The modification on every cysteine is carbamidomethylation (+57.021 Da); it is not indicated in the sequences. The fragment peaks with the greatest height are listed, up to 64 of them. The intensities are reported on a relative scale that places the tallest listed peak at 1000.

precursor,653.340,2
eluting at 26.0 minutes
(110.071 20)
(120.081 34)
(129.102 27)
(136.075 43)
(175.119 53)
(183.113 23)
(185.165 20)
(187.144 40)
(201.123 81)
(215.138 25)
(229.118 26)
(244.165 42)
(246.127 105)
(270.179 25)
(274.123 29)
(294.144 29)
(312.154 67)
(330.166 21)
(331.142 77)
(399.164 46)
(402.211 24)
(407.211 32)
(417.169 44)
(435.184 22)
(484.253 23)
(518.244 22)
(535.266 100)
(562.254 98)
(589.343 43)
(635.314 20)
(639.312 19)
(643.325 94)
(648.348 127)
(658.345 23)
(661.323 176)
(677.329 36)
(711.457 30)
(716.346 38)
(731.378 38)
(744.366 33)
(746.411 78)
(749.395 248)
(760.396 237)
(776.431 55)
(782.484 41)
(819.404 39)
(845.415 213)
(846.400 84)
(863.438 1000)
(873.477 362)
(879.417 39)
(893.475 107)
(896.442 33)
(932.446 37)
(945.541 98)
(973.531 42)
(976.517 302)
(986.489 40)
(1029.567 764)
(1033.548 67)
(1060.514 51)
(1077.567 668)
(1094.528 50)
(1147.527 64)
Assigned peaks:
175.119  y1
407.211  y3
535.266  y4
648.348  y5
749.395  y6
863.438  y7
976.517  y8
1077.567  y9
229.118  b2
330.166  b3
658.345  b6
518.244  y4-NH3
731.378  y6-H2O
845.415  y7-H2O
846.400  y7-NH3
312.154  b3-H2O
201.123  a2
187.144  int(TI-CO)
215.138  int(TI)
Ranking:
  EVTINTLQTMR [0.90]
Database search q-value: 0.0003 | Source protein: Uncharacterized protein (PPAR00522_LOCUS22275, A0A7S0VQ52)
Further peaks fit a co-eluting peptide: CIGVLVVGQSDR, 2+, precursor 651.85. Ions: b2 274.123, b3 331.142, y5 562.254, y6 661.323, y7 760.396, y8 873.477, y10 1029.567

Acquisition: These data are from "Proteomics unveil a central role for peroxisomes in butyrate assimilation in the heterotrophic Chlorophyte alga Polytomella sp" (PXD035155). This sample is of Polytomella sp. SAG 198.80 origin. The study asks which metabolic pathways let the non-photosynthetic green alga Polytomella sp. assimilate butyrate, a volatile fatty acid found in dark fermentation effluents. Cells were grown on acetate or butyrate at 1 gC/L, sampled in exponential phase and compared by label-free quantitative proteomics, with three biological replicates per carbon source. Sample details: strain: SAG 198.80; material: cells; medium: HBP medium with butyrate (1 gC/L); time: exponential growth phase. Digestion protease: trypsin. Spectrometer: Q Exactive HF.